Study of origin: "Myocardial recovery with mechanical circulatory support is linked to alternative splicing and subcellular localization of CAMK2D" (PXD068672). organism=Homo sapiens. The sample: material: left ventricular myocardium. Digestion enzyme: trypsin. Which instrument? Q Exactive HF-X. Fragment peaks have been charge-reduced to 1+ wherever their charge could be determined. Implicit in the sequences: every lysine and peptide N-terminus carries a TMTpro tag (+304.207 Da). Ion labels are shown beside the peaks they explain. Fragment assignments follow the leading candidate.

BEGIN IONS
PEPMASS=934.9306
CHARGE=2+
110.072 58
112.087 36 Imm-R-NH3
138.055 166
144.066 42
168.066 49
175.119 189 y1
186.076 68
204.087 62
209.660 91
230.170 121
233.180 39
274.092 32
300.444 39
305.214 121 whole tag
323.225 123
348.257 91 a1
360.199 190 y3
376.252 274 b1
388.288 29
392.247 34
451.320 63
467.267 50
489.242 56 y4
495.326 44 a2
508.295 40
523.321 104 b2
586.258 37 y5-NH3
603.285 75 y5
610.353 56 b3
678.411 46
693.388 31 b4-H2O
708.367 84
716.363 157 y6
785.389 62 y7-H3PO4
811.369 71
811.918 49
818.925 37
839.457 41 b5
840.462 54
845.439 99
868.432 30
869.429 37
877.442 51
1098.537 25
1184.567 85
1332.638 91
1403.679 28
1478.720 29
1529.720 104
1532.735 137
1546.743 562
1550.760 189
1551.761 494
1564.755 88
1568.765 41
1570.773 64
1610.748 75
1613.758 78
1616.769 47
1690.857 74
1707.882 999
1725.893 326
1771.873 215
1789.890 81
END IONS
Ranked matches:
#1 AFSTQM(ox)S(ph)INEGQR | 0.98
Modifications: oxidation on M6 and phosphorylation on S7
Formula: C68[13C]7H123N20[15N]2O29PS
Theoretical neutral mass: 1867.8460 Da
Precursor mass error: +0.3 ppm
Bond coverage: 9 of 12
From protein: Titin (TTN, Q8WZ42)
Protein's organism: Homo sapiens
Order not fixed by the main ion series: T4-Q5, M6-S7, G11-Q12